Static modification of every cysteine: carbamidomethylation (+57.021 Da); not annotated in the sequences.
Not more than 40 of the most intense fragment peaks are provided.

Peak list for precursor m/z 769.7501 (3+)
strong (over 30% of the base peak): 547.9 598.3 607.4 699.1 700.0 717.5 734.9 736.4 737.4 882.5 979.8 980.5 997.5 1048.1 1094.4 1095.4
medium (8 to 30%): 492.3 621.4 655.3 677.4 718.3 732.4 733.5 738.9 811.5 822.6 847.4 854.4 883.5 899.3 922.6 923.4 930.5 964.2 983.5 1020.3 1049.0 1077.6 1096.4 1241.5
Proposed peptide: VLK(+8)DSLHEK(+8)FPDAGEDELLK(+8) (confidence 99%)
Modified residues: a heavy SILAC label on K3, a heavy SILAC label on K9 and a heavy SILAC label on K20
Theoretical neutral mass: 2306.2220 Da
Precursor error: +2.8 ppm
Matched intensity: 57%
Protein match: Ras GTPase-activating-like protein IQGAP1 (IQGAP1, P46940)
Position in protein: 1166-1185
Organism: Homo sapiens
Observed mass: 2306.228 Da
Residues the ladder does not order: V1-L2, S5-L6, H7-E8, G14-D16, L19-K20
Peak labels: 811.5 [y(7)]; 882.5 [y(8)]; 997.5 [y(9)]; 1094.4 [y(10)]; 547.9 [y(10)++]; 1241.5 [y(11)]; 621.4 [y(11)++]; 822.6 [y(14)++]; 922.6 [y(16)++]; 979.8 [y(17)++]; 1048.1 [y(18)++]; 699.1 [y(18)+++]; 930.5 [b(8)]; 607.4 [b(10)++]; 899.3 [b(16)++]; 964.2 [b(17)++]; 1020.3 [b(18)++]; 492.3 [y(4)-H2O]; 598.3 [b(10)-H2O++]; 883.5 [y(8) M+1]; 1095.4 [y(10) M+1]

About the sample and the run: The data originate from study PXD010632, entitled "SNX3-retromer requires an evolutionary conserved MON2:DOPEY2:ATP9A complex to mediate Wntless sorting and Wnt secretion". Sampled organism(s): Homo sapiens. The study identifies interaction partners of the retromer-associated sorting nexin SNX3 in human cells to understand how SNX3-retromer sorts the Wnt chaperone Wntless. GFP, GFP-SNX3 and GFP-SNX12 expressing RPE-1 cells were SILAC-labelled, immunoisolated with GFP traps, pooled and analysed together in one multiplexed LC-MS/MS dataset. Conditions of this sample: strain: RPE-1; material: cell lysate; extract: GFP nanotrap immunoprecipitation; silac channels: GFP (light), GFP-SNX3 (medium), GFP-SNX12 (heavy). Enzymatic digestion was performed using trypsin. Spectra were recorded on LTQ Orbitrap Velos using CID fragmentation. Fragments were measured at unit resolution, so match them within 0.5 m/z.